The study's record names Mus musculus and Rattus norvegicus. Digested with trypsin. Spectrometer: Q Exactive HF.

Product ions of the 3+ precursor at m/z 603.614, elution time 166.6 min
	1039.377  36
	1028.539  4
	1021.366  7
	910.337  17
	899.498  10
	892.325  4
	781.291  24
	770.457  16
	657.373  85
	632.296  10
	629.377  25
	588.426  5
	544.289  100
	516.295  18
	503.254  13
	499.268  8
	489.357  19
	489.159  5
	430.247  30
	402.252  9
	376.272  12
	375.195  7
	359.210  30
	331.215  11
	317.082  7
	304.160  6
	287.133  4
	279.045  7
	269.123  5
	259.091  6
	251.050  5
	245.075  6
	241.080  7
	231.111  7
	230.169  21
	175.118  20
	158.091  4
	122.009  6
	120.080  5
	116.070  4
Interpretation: [+229.1629]-EANLLEEC[+45.9877]EQAER
Probability correct: 0.99
Modified residues: a TMT 6/10/11-plex tag on the N-terminus and methylthio (MMTS) blocking on C8
Monoisotopic mass: 1807.8283 Da
Explained intensity: 86%
Bond coverage: 12 of 12
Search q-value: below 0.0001
Taxon: Rattus norvegicus
Stretches of unproven order: none
Fragment annotation: y1 (175.118), y2 (304.160), y3 (375.195), y4 (503.254), y5 (632.296), y6 (781.291), y7 (910.337), y8 (1039.377), b1 (359.210), b2 (430.247), b3 (544.289), b4 (657.373), b5 (770.457), b6 (899.498), b7 (1028.539), y1-NH3 (158.091), y2-NH3 (287.133), y7-H2O (892.325), y8-H2O (1021.366), a1 (331.215), a2 (402.252), a3 (516.295), a4 (629.377), internal-EE-H2O (241.080), internal-EC[+45.9877]-CO (251.050), internal-EE (259.091), internal-EC[+45.9877] (279.045), intact tag (230.169)